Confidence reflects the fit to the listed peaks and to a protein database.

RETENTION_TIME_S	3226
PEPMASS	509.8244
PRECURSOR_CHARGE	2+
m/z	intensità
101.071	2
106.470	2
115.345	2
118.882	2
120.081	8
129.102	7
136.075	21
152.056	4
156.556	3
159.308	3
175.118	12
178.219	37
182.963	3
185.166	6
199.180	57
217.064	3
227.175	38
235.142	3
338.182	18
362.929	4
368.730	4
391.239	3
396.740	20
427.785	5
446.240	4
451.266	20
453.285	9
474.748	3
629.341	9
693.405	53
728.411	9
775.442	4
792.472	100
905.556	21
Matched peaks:
mz,ion
175.118,y1+
338.182,y2+
451.266,y3+
693.405,y4+
792.472,y5+
396.740,y5++
905.556,y6+
453.285,y6++
227.175,b2+
775.442,y5-NH3+
199.180,a2+
136.075,Y immonium
Proposed peptide: LLVK[+114.0429]LYR
Confidence in the match: confident
Alternative assignments: none
Mods: a diglycine remnant of ubiquitin on K4
Chemical formula: C48H83N13O11
Calculated mass: 1017.6335 Da
Error: +0.7 ppm
Matched intensity: 75%
Order not shown by the fragments: none

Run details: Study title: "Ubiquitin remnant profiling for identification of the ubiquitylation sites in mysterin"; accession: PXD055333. Sample: Homo sapiens. Experimental condition: strain: HEK293T; material: cells; genotype: mysterin RZ finger mutant (H4509A) overexpression; extract: K-ε-GG ubiquitin remnant peptide enrichment. The enzyme used for digestion was trypsin. Mass spectrometer Orbitrap Fusion Lumos, fragmentation HCD.